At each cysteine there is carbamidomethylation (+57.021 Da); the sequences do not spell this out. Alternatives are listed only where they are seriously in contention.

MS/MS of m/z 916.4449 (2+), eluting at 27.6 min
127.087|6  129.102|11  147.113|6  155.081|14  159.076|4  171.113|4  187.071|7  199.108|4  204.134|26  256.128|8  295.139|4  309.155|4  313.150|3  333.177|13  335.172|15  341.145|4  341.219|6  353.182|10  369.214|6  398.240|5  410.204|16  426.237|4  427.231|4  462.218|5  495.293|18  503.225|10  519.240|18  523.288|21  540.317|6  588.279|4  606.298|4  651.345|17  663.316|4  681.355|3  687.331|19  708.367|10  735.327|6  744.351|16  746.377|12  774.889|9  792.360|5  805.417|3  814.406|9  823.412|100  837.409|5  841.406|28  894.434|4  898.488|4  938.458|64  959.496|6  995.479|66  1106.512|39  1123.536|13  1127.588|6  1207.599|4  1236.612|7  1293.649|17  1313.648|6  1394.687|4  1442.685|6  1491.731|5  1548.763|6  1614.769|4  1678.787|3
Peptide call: GEPGPTGIQGPPGPAGEEGK
Assignment confidence: 99%
Mods: none
Precursor error: +0.2 ppm
Bond coverage: 17 of 19
Measured neutral mass: 1830.875 Da
Residues the ladder does not order: G1-E2, P14-A15
Fragment ions: 127.087 (internal PG-CO) | 129.102 (y1-H2O) | 147.113 (y1) | 155.081 (internal PG) | 159.076 (a2) | 171.113 (internal GI) | 187.071 (b2) | 199.108 (internal PT) | 204.134 (y2) | 256.128 (a3) | 309.155 (internal GPPG) | 313.150 (a4) | 333.177 (y3) | 341.145 (b4) | 353.182 (internal PGPT) | 369.214 (internal PTGI) | 410.204 (internal PGPTG) | 462.218 (y4) | 519.240 (y5) | 523.288 (internal PGPTGI) | 687.331 (y7) | 744.351 (y8) | 746.377 (y16++) | 774.889 (y17++) | 814.406 (y18-H2O++) | 823.412 (y18++) | 837.409 (b9) | 841.406 (y9) | 894.434 (b10) | 938.458 (y10) | 995.479 (y11) | 1106.512 (y12-NH3) | 1123.536 (y12) | 1236.612 (y13) | 1293.649 (y14) | 1313.648 (b15) | 1394.687 (y15) | 1491.731 (y16) | 1548.763 (y17)

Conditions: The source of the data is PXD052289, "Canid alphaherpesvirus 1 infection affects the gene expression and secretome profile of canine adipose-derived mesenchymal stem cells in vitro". The biological material was derived from Canis lupus familiaris. The sample: material: secretome (conditioned medium) of adipose-derived mesenchymal stem cells; medium: DMEM low glucose. Proteins were subjected to digestion with trypsin. Data were collected on Q Exactive Plus.